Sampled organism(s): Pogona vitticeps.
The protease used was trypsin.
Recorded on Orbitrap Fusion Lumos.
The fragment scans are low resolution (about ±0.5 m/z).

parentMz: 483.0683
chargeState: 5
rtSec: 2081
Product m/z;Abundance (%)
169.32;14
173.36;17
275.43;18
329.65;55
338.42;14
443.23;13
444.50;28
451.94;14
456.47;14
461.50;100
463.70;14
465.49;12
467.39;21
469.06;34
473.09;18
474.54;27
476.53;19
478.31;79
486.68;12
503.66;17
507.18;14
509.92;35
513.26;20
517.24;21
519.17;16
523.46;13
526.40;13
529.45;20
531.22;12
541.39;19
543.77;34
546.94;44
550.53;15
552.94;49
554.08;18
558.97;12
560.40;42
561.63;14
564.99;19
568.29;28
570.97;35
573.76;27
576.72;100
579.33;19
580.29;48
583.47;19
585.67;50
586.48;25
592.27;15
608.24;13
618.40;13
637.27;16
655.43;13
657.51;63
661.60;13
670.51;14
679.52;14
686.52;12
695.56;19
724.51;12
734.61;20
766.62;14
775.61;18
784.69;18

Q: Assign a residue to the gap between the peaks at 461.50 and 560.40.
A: It works out to 98.90, which fits valine (V) (residue mass 99.07).

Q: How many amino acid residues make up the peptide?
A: The peptide has 23 residues.

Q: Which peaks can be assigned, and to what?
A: 461.50 y4; 560.40 y5; 657.51 y6; 580.29 y11^2+; 766.62 y15^2+; 543.77 y16^3+; 467.39 b4; 568.29 b5; 655.43 b6; 476.53 b9^2+; 583.47 b11^2+; 670.51 b13^2+; 734.61 b14^2+; 552.94 b16^3+

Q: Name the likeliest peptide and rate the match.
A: SLHETSKPAVDSSKTSVPVSVKK
Confidence: confident